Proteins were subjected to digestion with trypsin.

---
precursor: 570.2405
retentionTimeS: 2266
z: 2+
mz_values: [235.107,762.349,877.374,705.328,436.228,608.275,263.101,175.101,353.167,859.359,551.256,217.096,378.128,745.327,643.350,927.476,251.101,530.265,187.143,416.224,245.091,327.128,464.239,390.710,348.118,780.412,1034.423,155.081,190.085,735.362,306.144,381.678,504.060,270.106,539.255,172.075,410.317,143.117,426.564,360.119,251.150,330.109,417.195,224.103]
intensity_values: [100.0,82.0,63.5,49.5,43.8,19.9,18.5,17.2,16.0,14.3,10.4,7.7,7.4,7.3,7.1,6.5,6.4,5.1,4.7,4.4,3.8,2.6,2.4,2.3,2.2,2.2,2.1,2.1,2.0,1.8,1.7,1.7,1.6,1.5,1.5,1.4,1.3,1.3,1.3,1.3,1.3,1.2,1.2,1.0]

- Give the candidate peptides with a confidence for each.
  DFDGPGDGGFR [99%]

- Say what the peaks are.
  y4+ 436.228; y5+ 551.256; y6+ 608.275; y7+ 705.328; y7++ 353.167; y8+ 762.349; y8++ 381.678; y9+ 877.374; b2+ 263.101; b3+ 378.128; y8-NH3+ 745.327; y9-H2O+ 859.359; b2-H2O+ 245.091; b3-H2O+ 360.119; a2+ 235.107; int(GP) 155.081; int(DGP) 270.106; int(DGPG) 327.128

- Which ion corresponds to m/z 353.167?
  m/z 353.167, ion y7++, the last 7 residues (PGDGGFR), charge 2+.